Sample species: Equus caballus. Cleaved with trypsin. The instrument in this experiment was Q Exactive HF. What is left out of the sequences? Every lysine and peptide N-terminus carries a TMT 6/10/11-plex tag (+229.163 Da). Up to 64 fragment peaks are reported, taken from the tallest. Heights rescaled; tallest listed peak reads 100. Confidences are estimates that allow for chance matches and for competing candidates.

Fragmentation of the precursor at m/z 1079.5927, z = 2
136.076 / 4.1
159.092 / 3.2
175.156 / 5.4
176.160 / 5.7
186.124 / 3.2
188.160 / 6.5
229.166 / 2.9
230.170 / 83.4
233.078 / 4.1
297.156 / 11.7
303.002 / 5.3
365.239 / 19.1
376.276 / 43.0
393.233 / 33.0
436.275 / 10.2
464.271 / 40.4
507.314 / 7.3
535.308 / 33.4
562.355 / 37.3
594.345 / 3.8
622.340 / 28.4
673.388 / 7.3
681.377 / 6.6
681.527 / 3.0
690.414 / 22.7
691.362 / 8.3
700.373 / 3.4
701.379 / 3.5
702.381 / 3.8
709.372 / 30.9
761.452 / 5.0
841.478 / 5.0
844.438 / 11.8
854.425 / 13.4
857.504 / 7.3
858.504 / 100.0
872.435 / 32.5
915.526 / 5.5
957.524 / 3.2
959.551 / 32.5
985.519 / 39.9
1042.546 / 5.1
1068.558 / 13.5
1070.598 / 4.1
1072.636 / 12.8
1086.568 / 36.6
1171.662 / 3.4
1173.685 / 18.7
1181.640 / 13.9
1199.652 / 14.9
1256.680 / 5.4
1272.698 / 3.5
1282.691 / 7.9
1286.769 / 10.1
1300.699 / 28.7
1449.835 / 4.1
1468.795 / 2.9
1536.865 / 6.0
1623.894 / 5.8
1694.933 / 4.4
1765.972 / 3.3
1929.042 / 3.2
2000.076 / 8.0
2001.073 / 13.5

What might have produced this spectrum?
YAASSYLTLTPAQWK
Confidence: 99%

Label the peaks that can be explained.
y1 376.276, y2 562.355, y3 690.414, y4 761.452, y5 858.504, y6 959.551, y7 1072.636, y8 1173.685, y9 1286.769, y10 1449.835, y11 1536.865, y12 1623.894, y13 1694.933, y14 1765.972, b1 393.233, b2 464.271, b3 535.308, b4 622.340, b5 709.372, b6 872.435, b7 985.519, b8 1086.568, b9 1199.652, b10 1300.699, b12 1468.795, y3-NH3 673.388, y5-NH3 841.478, b5-H2O 691.362, b6-H2O 854.425, b8-H2O 1068.558, b9-H2O 1181.640, b10-H2O 1282.691, a1 365.239, a2 436.275, a3 507.314, a4 594.345, a5 681.377, a6 844.438, a7 957.524, a9 1171.662, a10 1272.698, prec-H2O(2+) 1070.598, int PAQ 297.156, Y immonium 136.076, W immonium 159.092, whole tag 230.170